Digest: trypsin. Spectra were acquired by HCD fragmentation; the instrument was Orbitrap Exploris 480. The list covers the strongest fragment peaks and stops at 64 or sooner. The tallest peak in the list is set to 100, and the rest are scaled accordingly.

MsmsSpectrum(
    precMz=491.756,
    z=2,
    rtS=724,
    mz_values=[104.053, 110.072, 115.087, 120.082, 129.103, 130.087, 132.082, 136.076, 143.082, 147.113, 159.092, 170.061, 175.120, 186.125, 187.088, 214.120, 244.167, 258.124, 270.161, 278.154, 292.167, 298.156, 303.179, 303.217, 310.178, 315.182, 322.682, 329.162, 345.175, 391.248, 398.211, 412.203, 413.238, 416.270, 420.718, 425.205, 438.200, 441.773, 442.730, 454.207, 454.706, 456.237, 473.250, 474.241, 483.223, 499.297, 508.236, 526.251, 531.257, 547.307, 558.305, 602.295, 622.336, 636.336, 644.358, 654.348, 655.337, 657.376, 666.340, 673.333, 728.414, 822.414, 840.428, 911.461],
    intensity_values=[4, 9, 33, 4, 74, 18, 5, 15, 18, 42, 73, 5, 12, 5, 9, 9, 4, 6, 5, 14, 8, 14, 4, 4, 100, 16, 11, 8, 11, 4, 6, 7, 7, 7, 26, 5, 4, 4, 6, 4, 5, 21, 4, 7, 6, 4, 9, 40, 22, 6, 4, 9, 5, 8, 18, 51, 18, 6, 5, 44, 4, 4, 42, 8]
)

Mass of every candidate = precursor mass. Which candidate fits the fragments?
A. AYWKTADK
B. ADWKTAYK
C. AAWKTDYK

It is C, AAWKTDYK. Matched ions (b and y): 3 for A, 6 for B and 13 for C.

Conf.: secure
Peak assignments: 310.178 is y2, 129.103 is y1-H2O, 159.092 is imm W, 654.348 is y5, 673.333 is b6, 147.113 is y1, 840.428 is y6, 526.251 is y4, 115.087 is a2, 420.718 is y6^2+, 531.257 is internal WKTD, 456.237 is y7^2+, 130.087 is y1-NH3, 143.082 is b2, 315.182 is internal WK, 136.076 is imm Y, 292.167 is y2-H2O, 636.336 is y5-H2O, 911.461 is y7, 329.162 is b3, 412.203 is y6-NH3^2+, 258.124 is internal AW, 425.205 is y3, 822.414 is y6-H2O, 558.305 is b5